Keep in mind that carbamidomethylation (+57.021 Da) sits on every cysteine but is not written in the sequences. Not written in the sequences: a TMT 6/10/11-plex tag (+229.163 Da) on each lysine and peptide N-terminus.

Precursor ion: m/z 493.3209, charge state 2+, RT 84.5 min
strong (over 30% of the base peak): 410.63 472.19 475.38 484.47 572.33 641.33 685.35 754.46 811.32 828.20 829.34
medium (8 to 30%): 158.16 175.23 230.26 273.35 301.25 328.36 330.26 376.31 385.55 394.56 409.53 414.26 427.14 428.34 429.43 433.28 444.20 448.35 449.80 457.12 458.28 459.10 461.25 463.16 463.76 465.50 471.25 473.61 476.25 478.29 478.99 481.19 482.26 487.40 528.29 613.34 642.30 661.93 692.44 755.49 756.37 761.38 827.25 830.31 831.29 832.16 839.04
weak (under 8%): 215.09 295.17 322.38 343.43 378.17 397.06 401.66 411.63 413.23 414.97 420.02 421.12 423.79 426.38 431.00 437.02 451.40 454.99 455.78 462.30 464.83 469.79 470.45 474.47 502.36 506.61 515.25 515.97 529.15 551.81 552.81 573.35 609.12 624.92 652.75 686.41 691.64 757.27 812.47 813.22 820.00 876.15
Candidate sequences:
#1 ALGGLLGR 99%
Chemical formula: C41[13C]4H81N12[15N]O11
Explained intensity: 31%
Bonds covered: 7 of 7
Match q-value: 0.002
Ion assignments:
175.23	y1
458.28	y4
515.25	y5
572.33	y6
685.35	y7
301.25	b1
414.26	b2
471.25	b3
528.29	b4
641.33	b5
754.46	b6
215.09	y2-NH3
484.47	parent-H2O(2+)
529.15	b4 isotope
573.35	y6 isotope
642.30	b5 isotope
686.41	y7 isotope
755.49	b6 isotope

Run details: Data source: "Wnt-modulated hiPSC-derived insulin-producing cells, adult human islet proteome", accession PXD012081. The sample analysed here came from Homo sapiens. Proteolysis was carried out with trypsin. These are CID spectra acquired on Orbitrap Fusion. Expect fragment mass errors of up to 0.5 m/z.